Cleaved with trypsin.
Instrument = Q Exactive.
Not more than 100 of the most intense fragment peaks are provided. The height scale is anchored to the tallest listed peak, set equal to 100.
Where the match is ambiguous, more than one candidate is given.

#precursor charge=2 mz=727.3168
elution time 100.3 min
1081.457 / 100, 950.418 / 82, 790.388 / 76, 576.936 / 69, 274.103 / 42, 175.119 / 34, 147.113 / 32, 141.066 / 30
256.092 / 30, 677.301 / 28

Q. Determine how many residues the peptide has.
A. The peptide is 12 residues long.

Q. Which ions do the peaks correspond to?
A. 175.119 = y1 | 677.301 = y5 | 790.388 = y6 | 950.418 = y7 | 1081.457 = y8 | 274.103 = b3 | 141.066 = b2-H2O | 256.092 = b3-H2O

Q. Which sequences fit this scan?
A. GTDVMC(+57.02)IEC(+57.02)NVR (high, 99%)